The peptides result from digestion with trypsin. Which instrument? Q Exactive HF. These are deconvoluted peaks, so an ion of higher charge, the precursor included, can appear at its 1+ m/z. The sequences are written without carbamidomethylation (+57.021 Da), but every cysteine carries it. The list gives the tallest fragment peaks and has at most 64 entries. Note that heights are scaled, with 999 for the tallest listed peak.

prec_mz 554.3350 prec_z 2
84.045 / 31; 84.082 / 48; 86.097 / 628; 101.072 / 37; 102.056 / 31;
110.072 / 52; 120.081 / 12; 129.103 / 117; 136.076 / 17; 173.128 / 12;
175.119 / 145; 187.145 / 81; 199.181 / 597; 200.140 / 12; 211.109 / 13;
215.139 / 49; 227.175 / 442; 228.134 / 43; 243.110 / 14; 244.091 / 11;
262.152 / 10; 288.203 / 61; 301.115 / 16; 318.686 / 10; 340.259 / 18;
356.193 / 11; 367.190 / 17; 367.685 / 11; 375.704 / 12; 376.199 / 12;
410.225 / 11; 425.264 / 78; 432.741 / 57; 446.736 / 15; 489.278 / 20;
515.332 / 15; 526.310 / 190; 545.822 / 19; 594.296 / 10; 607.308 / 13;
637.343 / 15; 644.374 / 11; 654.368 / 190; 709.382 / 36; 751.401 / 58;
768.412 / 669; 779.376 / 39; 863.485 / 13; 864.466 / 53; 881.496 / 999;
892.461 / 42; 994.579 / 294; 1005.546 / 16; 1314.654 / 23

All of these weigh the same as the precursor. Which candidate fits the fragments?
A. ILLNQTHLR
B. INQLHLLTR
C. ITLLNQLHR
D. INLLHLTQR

A; ILLNQTHLR.

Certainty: 0.99
Assigned peaks: imm. Q-NH3 84.05 | imm. L/I 86.10 | imm. Q 101.07 | imm. H 110.07 | y1 175.12 | a2 199.18 | int. LN-CO 200.14 | b2 227.18 | int. LN 228.13 | int. NQ 243.11 | y2 288.20 | y5-H2O++ 318.69 | b3 340.26 | int. LNQ 356.19 | y6-H2O++ 375.70 | y6-NH3++ 376.20 | y3 425.26 | y7-NH3++ 432.74 | y8-NH3++ 489.28 | y4 526.31 | parent-NH3++ 545.82 | y5-NH3 637.34 | y5 654.37 | y6 768.41 | y7-H2O 863.49 | y7-NH3 864.47 | y7 881.50 | y8 994.58